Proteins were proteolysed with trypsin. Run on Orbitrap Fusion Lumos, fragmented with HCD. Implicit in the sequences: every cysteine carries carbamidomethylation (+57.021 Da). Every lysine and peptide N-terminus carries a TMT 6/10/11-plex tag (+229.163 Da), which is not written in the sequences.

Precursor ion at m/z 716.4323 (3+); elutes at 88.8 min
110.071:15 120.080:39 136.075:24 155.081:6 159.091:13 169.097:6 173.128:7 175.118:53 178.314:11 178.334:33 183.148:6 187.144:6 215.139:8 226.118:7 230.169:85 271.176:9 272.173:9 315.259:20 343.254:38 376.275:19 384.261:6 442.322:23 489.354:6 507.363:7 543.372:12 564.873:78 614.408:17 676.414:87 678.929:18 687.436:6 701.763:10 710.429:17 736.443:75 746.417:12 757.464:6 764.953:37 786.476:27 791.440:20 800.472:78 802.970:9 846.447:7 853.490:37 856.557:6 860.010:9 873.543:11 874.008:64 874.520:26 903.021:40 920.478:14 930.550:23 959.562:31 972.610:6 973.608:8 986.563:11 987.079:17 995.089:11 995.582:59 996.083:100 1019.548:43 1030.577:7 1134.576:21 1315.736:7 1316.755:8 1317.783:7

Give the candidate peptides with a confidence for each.
LVTLKDVEDGAFLLR - confident

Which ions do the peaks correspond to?
120.08  Imm-F
175.12  y1
187.14  internal-TL-CO
215.14  internal-TL
230.17  cleaved tag
271.18  y2-NH3
315.26  a1
343.25  b1
384.26  y3-NH3
442.32  b2
507.36  b5++
543.37  b3
564.87  b6++
614.41  b7++
676.41  y6
678.93  b8++
710.43  precursor-H2O+++
736.44  b9++
746.42  y11++
764.95  b10++
791.44  y7
800.47  b11++
802.97  y12++
853.49  y13++
874.01  b12++
903.02  y14++
920.48  y8
930.55  b13++
987.08  b14++
1019.55  y9
1134.58  y10